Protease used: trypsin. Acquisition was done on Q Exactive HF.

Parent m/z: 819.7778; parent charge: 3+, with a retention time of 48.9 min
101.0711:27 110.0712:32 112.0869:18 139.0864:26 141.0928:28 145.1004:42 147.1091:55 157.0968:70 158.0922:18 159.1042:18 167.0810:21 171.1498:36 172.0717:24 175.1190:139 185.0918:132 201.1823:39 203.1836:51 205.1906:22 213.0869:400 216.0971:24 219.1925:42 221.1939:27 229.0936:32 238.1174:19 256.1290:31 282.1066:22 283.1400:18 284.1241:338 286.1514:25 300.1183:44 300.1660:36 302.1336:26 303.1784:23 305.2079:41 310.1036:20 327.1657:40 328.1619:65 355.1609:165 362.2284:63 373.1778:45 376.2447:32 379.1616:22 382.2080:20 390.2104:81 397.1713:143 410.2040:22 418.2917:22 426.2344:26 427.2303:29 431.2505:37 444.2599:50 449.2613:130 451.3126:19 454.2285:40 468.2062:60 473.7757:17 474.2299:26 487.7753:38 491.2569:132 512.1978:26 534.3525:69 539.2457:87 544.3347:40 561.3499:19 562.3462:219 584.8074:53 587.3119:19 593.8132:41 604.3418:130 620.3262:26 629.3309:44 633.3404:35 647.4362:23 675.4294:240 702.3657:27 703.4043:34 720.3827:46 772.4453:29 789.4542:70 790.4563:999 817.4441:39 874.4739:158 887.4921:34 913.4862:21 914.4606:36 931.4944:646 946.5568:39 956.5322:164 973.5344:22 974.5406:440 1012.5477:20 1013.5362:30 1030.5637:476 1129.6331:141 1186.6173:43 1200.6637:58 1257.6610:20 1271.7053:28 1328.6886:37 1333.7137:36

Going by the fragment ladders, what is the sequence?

With a charge of 3+, the precursor at m/z 819.7778 amounts to 2456.312 Da as a neutral molecule.

y series read C-terminus first; origin at water plus a proton (19.018):
y1 175.1190: +156.1012 = R
y2 303.1784: +128.0594 = Q
y3 390.2104: +87.0320 = S
y4 491.2569: +101.0465 = T
y5 604.3418: +113.0849 = L/I
y6 703.4043: +99.0625 = V
y7 817.4441: +114.0398 = N
y8 874.4739: +57.0298 = G
y9 931.4944: +57.0205 = G
y10 1030.5637: +99.0693 = V
y11 1129.6331: +99.0694 = V
y12 1200.6637: +71.0306 = A
y13 1271.7053: +71.0416 = A
Beyond the last y ion, up to the whole peptide (MH+): 1185.61 = residues left unassigned

For the b series, read from the N-terminus and start from a proton (1.007):
b1 362.2284: +361.2211 = G with the terminal +304.21
b2 449.2613: +87.0329 = S
b3 562.3462: +113.0849 = L/I
b4 675.4294: +113.0832 = L/I
b5 790.4563: +115.0269 = D
b7 974.5406: +184.0843 = a mass that would fit P + S
b9 1186.6173: +212.0767 = a mass that would fit D + P
b10 1257.6610: +71.0437 = A
b11 1328.6886: +71.0276 = A

Partial sequence: (+304.21)-GSLLD[184.0843][212.0767]AAVVGGNVLTSQR. L = Leu or Ile.

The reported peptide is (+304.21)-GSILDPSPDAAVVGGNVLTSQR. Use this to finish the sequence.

184.0843 = PS (calculated 184.085)
212.0767 = PD (calculated 212.080)
Its calculated mass is 2456.318 Da, and the precursor gives 2456.312.

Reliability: 0.99
Interpreted peaks:
- immonium Q, 101.0711
- immonium R-NH3, 112.0869
- int VG, 157.0968
- y1-NH3, 158.0922
- int PS-H2O, 167.0810
- int GN, 172.0717
- y1, 175.1190
- int PS, 185.0918
- int DP, 213.0869
- int SQ, 216.0971
- int GGN, 229.0936
- int DPS-H2O, 282.1066
- int PDA, 284.1241
- y2-NH3, 286.1514
- int DPS, 300.1183
- y2, 303.1784
- int VGGN, 328.1619
- int PDAA, 355.1609
- b1, 362.2284
- y3-NH3, 373.1778
- y3, 390.2104
- int DPSP, 397.1713
- b2-H2O, 431.2505
- b2, 449.2613
- int PDAAV, 454.2285
- int PSPDA, 468.2062
- y4-NH3, 474.2299
- y4, 491.2569
- a3, 534.3525
- int PSPDAA, 539.2457
- b3-H2O, 544.3347
- b3, 562.3462
- y5-NH3, 587.3119
- y5, 604.3418
- a4, 647.4362
- b4, 675.4294
- y6, 703.4043
- b5-H2O, 772.4453
- b5, 790.4563
- y7, 817.4441
- y8, 874.4739
- y9-H2O, 913.4862
- y9-NH3, 914.4606
- y9, 931.4944
- b7-H2O, 956.5322
- b7, 974.5406
- y10-H2O, 1012.5477
- y10-NH3, 1013.5362
- y10, 1030.5637
- y11, 1129.6331
- b9, 1186.6173
- y12, 1200.6637
- b10, 1257.6610
- y13, 1271.7053
- b11, 1328.6886